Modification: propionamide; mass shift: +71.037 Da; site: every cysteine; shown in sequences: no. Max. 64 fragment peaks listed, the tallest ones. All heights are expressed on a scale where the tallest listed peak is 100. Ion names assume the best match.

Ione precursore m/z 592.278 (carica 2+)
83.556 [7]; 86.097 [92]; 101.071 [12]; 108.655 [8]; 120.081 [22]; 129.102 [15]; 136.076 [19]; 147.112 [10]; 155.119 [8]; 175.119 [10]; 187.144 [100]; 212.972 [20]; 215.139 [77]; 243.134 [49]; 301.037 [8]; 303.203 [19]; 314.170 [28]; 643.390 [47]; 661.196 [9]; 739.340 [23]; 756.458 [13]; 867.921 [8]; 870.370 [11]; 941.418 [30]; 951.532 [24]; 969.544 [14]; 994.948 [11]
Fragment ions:
86.097 immonium L/I
120.081 immonium F
129.102 y1-H2O
147.112 y1
215.139 a2
243.134 b2
303.203 y3
314.170 b3
739.340 y6
941.418 y8
Hits: {"LEAMCFDGVK": "99%"}
PTMs: only the fixed ones | Chemical formula: C51H82N12O16S2 | Calculated mass: 1182.5413 Da | Matched intensity: 53% | Neutral mass: 1182.541 Da

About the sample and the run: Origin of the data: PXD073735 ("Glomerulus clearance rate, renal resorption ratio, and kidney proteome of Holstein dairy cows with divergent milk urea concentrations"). The sample was prepared from Bos taurus. The protease here was trypsin. The data come from Q Exactive HF.